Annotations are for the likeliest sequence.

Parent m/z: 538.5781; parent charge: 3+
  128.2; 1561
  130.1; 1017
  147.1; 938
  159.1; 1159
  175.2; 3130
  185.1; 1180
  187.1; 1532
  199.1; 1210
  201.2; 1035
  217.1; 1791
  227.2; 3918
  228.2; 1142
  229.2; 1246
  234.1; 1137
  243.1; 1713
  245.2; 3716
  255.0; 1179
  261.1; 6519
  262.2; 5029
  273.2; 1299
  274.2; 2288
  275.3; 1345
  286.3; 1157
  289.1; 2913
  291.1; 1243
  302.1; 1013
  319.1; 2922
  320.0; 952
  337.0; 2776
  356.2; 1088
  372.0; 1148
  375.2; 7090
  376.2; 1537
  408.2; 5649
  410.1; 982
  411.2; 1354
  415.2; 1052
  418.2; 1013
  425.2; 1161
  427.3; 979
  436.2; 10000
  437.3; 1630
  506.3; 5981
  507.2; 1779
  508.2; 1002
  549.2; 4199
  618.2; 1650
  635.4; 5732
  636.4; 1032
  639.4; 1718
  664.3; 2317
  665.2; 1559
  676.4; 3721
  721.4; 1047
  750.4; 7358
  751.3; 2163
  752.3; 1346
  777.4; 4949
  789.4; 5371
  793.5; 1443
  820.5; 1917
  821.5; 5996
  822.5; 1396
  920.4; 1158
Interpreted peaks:
mz,ion
175.2,y1
262.2,y2
375.2,y3
506.3,y4
635.4,y5
750.4,y6
821.5,y7
411.2,y7^2
639.4,y11^2
337.0,b2
436.2,b3
549.2,b4
664.3,b5
245.2,y2-17
319.1,b2-18
418.2,b3-18
408.2,a3
376.2,y3+i
437.3,b3+i
507.2,y4+i
636.4,y5+i
751.3,y6+i
822.5,y7+i
Match: [+42.0106]-M[+15.9949]FVLDEADEMLSR 0.75
Neutral mass: 1612.712 Da

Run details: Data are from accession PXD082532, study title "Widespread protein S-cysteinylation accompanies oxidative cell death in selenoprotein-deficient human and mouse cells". Organisms in this study: Homo sapiens and Mus musculus. Experimental condition: extract: in-gel tryptic digest. Digestion: trypsin. Peptides were fragmented with HCD and the spectra were recorded on Orbitrap Fusion Lumos. Fragments were measured at unit resolution, so match them within 0.5 m/z.